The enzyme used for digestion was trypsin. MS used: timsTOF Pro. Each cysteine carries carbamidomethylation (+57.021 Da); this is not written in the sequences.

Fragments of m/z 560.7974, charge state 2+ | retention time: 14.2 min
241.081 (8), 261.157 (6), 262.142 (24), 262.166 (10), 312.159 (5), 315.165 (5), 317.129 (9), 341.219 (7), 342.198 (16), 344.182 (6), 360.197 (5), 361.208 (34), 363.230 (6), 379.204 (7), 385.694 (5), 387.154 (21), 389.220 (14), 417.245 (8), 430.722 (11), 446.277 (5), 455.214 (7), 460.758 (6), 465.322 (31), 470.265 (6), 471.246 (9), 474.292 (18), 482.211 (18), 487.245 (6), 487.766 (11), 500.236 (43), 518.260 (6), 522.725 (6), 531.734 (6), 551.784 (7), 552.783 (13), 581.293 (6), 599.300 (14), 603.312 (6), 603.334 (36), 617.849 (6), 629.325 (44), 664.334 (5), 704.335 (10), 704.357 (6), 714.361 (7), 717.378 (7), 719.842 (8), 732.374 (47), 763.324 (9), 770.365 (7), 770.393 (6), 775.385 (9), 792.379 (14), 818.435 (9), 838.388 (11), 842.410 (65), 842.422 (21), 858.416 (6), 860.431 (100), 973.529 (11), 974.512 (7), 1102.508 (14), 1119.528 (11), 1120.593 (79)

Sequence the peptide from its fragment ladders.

The uncharged mass of the precursor at m/z 560.7974 (2+) is 1119.580 Da.

Beginning at water plus a proton (19.018), read the y ions from the C-terminus:
y2 262.142: +243.124 = a gap that fits D + K, or R + S (order open)
y3 361.208: +99.066 = V
y4 474.292: +113.084 = L/I
y5 603.334: +129.042 = E
y6 732.374: +129.040 = E
y7 860.431: +128.057 = Q
y8 973.529: +113.098 = L/I
What remains between the final y ion and the whole peptide (MH+)? 147.06 = F

Reading the b ions from the N-terminus, with a proton (1.007) as the start:
b2 261.157: +260.150 = a gap that fits F + L/I (order open)
b3 389.220: +128.063 = Q
b4 518.260: +129.040 = E

The steps fix FLQEELV<gap 243.124>, where a mass stands for residues that they leave open. Any L could be I.

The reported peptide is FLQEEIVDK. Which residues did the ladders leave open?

The gap of 243.124 is DK, calculated 243.122.
The peptide's calculated mass is 1119.581 Da.

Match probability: 99%
Annotated peaks: 261.157 = b2, 262.142 = y2, 344.182 = y3-NH3, 361.208 = y3, 389.220 = b3, 430.722 = y7(2+), 471.246 = int(EEIV), 474.292 = y4, 500.236 = int(LQEE), 518.260 = b4, 551.784 = precursor-H2O(2+), 603.334 = y5, 714.361 = y6-H2O, 732.374 = y6, 842.422 = b7-NH3, 860.431 = y7, 973.529 = y8, 1120.593 = precursor